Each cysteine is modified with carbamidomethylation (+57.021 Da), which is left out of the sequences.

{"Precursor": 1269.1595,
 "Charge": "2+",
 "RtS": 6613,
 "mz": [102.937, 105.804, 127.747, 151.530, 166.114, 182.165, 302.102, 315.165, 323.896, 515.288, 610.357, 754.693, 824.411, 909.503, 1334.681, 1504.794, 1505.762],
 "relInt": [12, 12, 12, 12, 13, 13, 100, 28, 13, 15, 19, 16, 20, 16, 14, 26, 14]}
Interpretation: SNLLSIQYNPIDEIIKQEYEK, probability 0.60; or something unlisted, probability 0.40
Fragment matches: {"315.165": "b3", "1504.794": "y12", "824.411": "y6", "610.357": "b6-18", "515.288": "b5"}

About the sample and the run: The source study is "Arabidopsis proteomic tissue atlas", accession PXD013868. The sample was obtained from Arabidopsis thaliana. Experimental condition: strain: Columbia-0; genotype: wild type. Cleaved with trypsin. The peptide ions were fragmented by HCD; the mass spectrometer was Q Exactive HF.